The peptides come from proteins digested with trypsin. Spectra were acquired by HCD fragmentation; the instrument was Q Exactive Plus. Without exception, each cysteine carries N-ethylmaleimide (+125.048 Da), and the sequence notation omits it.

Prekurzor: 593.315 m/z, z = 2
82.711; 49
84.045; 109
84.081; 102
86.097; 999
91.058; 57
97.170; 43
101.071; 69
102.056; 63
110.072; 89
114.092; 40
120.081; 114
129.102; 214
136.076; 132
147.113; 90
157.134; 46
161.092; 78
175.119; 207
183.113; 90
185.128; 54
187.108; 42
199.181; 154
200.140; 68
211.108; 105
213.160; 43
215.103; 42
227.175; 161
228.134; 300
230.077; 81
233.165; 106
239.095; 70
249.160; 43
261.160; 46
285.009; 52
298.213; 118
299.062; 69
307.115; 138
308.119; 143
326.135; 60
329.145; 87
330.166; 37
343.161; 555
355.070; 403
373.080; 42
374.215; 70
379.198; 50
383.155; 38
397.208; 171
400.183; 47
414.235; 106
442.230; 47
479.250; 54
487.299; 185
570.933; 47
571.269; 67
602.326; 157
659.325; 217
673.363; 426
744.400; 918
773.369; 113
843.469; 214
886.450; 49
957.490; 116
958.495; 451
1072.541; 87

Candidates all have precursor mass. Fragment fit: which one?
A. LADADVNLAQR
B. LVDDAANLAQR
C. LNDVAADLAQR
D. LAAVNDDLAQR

The answer is LNDVAADLAQR, option C. Matches (b and y ions) = 5 for A, 5 for B, 12 for C and 6 for D.

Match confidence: 99%
Ion assignments:
86.097	Imm-L/I
744.400	y7
343.161	b3
958.495	y9
673.363	y6
228.134	b2
843.469	y8
175.119	y1
487.299	y4
602.326	y5
84.045	Imm-Q-17
414.235	a4
211.108	b2-17
329.145	NDV internal
1072.541	y10
230.077	ND internal
374.215	y3
101.071	Imm-Q
200.140	a2
326.135	b3-17
185.128	LA internal
442.230	b4
400.183	NDVA internal
157.134	LA-28 internal
215.103	DV internal
187.108	DV-28 internal